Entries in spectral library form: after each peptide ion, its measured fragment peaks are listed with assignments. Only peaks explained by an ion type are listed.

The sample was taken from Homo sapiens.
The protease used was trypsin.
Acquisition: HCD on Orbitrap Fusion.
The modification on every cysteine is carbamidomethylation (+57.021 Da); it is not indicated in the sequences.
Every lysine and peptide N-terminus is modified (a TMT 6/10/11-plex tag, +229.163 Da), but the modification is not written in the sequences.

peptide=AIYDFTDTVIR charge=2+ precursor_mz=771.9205
488.319 100 y(4)
692.382 79 b(4)
851.462 72 y(7)
1055.526 71 b(7)
230.170 67 whole tag
175.119 57 y(1)
301.207 54 b(1)
1129.554 44 y(9)
414.291 37 b(2)
1242.637 34 y(10)
1156.571 26 b(8)
839.451 23 b(5)
966.490 21 y(8)
273.212 20 a(1)
136.076 18 imm Y
762.916 17 precursor-H2O^2
1138.563 16 b(8)-H2O
1255.639 16 b(9)
271.176 15 y(2)-NH3
577.355 14 b(3)
120.081 14 imm F
940.501 13 b(6)
1237.638 12 b(9)-H2O
386.296 10 a(2)
288.204 8 y(2)
603.346 5 y(5)
Est. probability: 99%

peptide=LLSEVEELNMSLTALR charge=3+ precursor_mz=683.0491
1029.566 100 b(7)
672.413 96 b(4)
905.487 86 y(8)
660.404 78 y(6)
900.525 77 b(6)
771.481 76 b(5)
791.444 49 y(7)
102.055 27 imm E
573.372 27 y(5)
460.288 22 y(4)
1018.571 22 y(9)
175.119 18 y(1)
888.462 16 y(8)-NH3
259.092 15 EE internal
1147.614 13 y(10)
1142.651 12 b(8)
456.338 12 b(2)
543.370 11 b(3)
644.418 10 a(4)
359.240 9 y(3)
1130.592 8 y(10)-NH3
241.082 8 EE-H2O internal
343.254 8 b(1)
228.134 7 LN internal
1276.653 6 y(11)
229.118 6 EV internal
654.401 6 b(4)-H2O
1256.702 5 b(9)
1259.630 5 y(11)-NH3
872.528 5 a(6)
271.176 5 y(2)-NH3
1011.553 4 b(7)-H2O
288.202 4 y(2)
887.476 4 y(8)-H2O
753.469 4 b(5)-H2O
215.138 3 LT internal
358.160 3 EVE internal
1129.600 3 y(10)-H2O
525.360 3 b(3)-H2O
230.169 3 whole tag
342.212 3 y(3)-NH3
197.128 3 LT-H2O internal
218.095 3 NM-CO internal
201.122 3 LS internal
882.513 3 b(6)-H2O
246.090 3 NM internal
Est. probability: 99%

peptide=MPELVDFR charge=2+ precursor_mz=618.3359
322.187 100 y(2)
914.486 59 b(6)
361.210 27 b(1)
875.463 25 y(7)
230.170 22 whole tag
333.215 15 a(1)
700.390 11 b(4)
587.305 10 b(3)
175.119 9 y(1)
305.161 6 y(2)-NH3
799.460 6 b(5)
649.366 5 y(5)
120.081 4 imm F
554.282 4 PELVD internal
340.187 3 PEL internal
227.103 3 PE internal
158.092 3 y(1)-NH3
672.393 2 a(4)
420.188 2 y(3)-NH3
559.310 2 a(3)
1061.550 1 b(7)
439.255 1 PELV internal
771.465 1 a(5)
858.442 1 y(7)-NH3
Est. probability: 99%

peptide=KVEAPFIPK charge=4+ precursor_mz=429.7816
473.328 100 y(2)
443.792 71 b(4)^2
565.852 63 b(6)^2
492.318 47 b(5)^2
376.276 36 y(1)
237.168 36 y(2)^2
408.273 30 b(3)^2
230.170 13 whole tag
886.577 7 b(4)
815.542 4 b(3)
343.751 3 b(2)^2
1130.702 2 b(6)
120.081 2 imm F
294.217 2 b(1)^2
587.428 2 b(1)
622.394 2 b(7)^2
1102.705 1 a(6)
586.413 1 y(3)
Est. probability: 99%

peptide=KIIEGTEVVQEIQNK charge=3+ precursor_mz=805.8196
615.379 100 b(7)^2
664.914 90 b(8)^2
618.377 50 y(3)
714.447 47 b(9)^2
842.999 46 b(11)^2
376.275 42 y(1)
988.562 36 y(6)
230.170 36 whole tag
490.317 35 y(2)
731.463 31 y(4)
860.505 31 y(5)
778.480 26 b(10)^2
1087.637 26 y(7)
1328.829 19 b(8)
1229.753 18 b(7)
800.151 17 precursor-NH3^3
971.532 16 y(6)-NH3
1427.890 10 b(9)
550.861 9 b(6)^2
834.491 9 b(11)-NH3^2
471.824 8 b(4)^2
500.336 8 b(5)^2
350.760 8 b(2)^2
606.375 8 b(7)-H2O^2
258.108 7 QE internal
407.302 6 b(3)^2
Est. probability: 99%